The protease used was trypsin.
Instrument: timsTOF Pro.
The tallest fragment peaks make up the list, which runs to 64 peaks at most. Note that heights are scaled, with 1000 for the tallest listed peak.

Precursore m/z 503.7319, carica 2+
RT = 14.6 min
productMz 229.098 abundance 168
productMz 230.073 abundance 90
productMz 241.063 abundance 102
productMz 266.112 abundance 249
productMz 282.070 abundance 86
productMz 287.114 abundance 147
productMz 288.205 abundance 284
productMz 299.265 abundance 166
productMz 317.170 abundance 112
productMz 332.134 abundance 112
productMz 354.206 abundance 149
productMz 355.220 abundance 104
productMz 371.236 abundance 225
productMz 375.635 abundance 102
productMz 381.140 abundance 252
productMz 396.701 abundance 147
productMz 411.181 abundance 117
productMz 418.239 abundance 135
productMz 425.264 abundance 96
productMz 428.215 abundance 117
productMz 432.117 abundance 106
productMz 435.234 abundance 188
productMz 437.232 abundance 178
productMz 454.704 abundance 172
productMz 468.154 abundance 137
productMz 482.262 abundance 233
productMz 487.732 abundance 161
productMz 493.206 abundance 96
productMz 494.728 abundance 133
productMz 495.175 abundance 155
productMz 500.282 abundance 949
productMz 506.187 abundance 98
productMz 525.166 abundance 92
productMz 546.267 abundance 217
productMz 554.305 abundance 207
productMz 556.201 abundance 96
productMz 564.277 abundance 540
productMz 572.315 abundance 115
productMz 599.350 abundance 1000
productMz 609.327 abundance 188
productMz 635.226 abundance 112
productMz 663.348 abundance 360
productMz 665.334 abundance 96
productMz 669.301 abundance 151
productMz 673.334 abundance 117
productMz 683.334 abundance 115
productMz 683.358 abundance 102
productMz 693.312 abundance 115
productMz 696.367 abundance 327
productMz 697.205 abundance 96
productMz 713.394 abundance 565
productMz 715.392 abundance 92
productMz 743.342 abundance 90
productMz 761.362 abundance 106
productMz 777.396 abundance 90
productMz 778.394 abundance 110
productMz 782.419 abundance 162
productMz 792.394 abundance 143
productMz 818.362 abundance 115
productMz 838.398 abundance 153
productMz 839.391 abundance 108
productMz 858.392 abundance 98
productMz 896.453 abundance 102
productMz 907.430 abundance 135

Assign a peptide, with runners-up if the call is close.
* DNNVEM(ox)IR: confident

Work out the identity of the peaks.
[(288.205, "y2"), (435.234, "y3"), (564.277, "y4"), (663.348, "y5"), (777.396, "y6"), (230.073, "b2"), (371.236, "y3-CH4SO"), (500.282, "y4-CH4SO"), (546.267, "y4-H2O"), (599.350, "y5-CH4SO"), (713.394, "y6-CH4SO"), (494.728, "prec-H2O(2+)")]